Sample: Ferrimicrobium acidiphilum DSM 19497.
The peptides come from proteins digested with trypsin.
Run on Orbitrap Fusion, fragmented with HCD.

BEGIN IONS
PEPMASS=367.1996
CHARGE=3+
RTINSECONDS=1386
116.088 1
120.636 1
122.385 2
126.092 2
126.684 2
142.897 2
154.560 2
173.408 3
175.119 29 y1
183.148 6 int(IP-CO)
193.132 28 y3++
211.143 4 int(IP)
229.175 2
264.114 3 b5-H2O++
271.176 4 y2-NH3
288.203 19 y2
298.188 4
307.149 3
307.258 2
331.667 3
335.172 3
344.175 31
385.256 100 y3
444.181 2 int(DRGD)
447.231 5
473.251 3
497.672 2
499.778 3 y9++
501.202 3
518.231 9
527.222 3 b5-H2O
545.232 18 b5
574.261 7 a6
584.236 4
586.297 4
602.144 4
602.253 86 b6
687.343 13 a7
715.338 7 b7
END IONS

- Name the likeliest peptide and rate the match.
  TDRGDGIPLR (very strong)

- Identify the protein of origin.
  cytochrome-c oxidase (ctaC2, A0A0D8FR91), residues 91 to 100.

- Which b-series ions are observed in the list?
  b5, b6 and b7.

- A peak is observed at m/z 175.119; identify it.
  At m/z 175.119 the ion is y1, which denotes the last residue (R), charge 1+.

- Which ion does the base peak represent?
  The peak at m/z 385.256 is y3: the last 3 residues (PLR), charge 1+.